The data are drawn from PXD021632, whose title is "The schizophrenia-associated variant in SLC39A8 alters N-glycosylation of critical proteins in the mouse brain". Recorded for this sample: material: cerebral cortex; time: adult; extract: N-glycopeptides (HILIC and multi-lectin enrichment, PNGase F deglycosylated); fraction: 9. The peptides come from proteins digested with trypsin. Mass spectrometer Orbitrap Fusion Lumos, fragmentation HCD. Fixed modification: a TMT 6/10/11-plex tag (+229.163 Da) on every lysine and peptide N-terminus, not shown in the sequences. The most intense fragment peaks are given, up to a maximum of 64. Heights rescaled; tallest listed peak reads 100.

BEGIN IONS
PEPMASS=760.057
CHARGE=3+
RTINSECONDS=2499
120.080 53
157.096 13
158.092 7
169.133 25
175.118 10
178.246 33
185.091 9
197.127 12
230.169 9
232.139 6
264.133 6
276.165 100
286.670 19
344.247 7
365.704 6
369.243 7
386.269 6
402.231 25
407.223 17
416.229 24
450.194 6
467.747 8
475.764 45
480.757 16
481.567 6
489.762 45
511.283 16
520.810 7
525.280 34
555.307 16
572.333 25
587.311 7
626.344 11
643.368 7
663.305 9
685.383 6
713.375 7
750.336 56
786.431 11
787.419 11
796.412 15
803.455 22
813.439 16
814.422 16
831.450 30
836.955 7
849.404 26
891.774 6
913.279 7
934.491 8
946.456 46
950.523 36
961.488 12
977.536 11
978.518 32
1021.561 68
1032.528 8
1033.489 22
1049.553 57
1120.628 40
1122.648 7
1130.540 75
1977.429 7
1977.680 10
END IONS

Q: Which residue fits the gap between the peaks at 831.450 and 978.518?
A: The difference is 147.068, which corresponds to phenylalanine (F), residue mass 147.068.

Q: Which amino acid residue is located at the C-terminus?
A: Arginine, symbol R.

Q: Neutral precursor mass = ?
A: Using (m/z − 1.00728) × 3, the mass is 2277.149 Da.

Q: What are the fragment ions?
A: 175.12 y(1) +R | 276.17 y(2) +T | 663.31 y(6) | 750.34 y(7) +S | 849.40 y(8) +V | 946.46 y(9) +P | 1033.49 y(10) +S | 1130.54 y(11) +P | 386.27 b(1) +R | 572.33 b(3) +AN(deam) | 286.67 b(3)^2 | 643.37 b(4) +A | 365.70 b(5)^2 +S | 831.45 b(6) +T | 416.23 b(6)^2 | 978.52 b(7) +F | 489.76 b(7)^2 | 1049.55 b(8) +A | 525.28 b(8)^2 | 158.09 y(1)-NH3 | 555.31 b(3)-NH3 | 626.34 b(4)-NH3 | 713.38 b(5)-NH3 | 813.44 b(6)-H2O | 814.42 b(6)-NH3 | 407.22 b(6)-H2O^2 | 961.49 b(7)-NH3 | 480.76 b(7)-H2O^2 | 1032.53 b(8)-NH3 | 803.46 a(6) | 950.52 a(7) | 1021.56 a(8) | 157.10 int. PS-CO | 169.13 int. VP-CO | 185.09 int. PS | 197.13 int. VP | 120.08 imm. F | 230.17 intact tag

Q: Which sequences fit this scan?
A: RAN(deam)ASTFAVPSPVSNSADTR
ID confidence: 95%
Other candidates: none

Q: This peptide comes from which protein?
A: Laminin subunit beta-2 (Lamb2, Q61292), residues 1347 to 1366.

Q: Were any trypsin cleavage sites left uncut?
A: After R1; 1 in total.

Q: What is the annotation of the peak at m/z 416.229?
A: At m/z 416.229 the ion is b(6)^2, which denotes the first 6 residues (RANAST), charge 2+.